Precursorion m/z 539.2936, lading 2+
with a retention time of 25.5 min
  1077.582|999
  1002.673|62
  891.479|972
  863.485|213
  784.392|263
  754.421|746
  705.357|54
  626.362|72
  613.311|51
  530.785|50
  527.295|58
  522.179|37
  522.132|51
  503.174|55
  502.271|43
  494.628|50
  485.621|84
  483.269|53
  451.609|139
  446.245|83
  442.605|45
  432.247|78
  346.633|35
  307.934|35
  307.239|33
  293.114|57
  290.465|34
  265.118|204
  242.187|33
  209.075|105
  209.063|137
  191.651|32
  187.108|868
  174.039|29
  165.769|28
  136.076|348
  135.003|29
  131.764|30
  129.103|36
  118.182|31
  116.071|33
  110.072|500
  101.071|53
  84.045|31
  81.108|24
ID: REIQVQHPA
Match confidence: 0.90
Modifications: none | Calculated monoisotopic mass: 1076.5727 Da | Share of listed intensity explained: 66% | Bond coverage: 4 of 8 | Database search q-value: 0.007 | Protein's organism: Homo sapiens | Measured neutral mass: 1076.573 Da
Identified fragments:
- 1077.58: precursor
- 891.48: b7
- 187.11: y2
- 754.42: b6
- 110.07: imm H
- 863.49: a7
- 446.25: b7(2+)
- 626.36: b5
- 527.30: b4
- 101.07: imm Q
- 530.79: precursor-NH3(2+)
- 84.05: imm E-H2O

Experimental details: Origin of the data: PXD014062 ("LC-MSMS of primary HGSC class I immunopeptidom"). Origin (species): Homo sapiens. Sample details: material: ovarian tumor tissue; clinical group: high-grade serous ovarian carcinoma; extract: MHC class I immunoprecipitated peptides (W6/32). Digestion enzyme: none used. For these measurements the instrument was Q Exactive HF.